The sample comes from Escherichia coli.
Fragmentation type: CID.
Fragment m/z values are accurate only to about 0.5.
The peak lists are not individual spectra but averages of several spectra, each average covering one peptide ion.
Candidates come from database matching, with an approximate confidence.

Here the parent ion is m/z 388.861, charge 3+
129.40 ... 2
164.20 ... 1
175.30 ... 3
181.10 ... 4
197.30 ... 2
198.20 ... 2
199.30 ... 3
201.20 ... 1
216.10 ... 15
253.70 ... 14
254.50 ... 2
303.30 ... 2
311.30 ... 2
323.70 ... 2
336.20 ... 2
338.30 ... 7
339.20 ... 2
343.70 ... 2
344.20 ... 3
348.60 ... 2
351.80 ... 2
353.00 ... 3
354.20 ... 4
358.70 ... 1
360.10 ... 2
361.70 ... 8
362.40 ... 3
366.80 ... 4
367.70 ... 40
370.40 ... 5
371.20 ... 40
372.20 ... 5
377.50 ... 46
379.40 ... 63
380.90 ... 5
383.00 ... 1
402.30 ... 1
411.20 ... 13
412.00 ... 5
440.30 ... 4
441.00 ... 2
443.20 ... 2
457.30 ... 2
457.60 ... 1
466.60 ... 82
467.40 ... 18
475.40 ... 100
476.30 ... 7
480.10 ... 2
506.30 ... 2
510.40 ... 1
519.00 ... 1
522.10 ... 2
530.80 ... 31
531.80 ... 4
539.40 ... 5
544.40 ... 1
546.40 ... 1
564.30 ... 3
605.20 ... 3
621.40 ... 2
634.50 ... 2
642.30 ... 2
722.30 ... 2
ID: SQQVTDAC[Carbamidomethyl]KK
Reliability: near certain
Other possibilities: nothing close
Mods: carbamidomethylation on C8 | Elemental formula: C46H81N15O18S | Theoretical neutral mass: 1163.5605 Da | Matched intensity: 26% | Order not shown by the fragments: A7-K10
Peak annotations: b2 (216.10) | y4++ (253.70) | b3 (344.20) | y6++ (361.70) | y7++ (411.20) | y8++ (475.40) | y9++ (539.40) | y5 (621.40)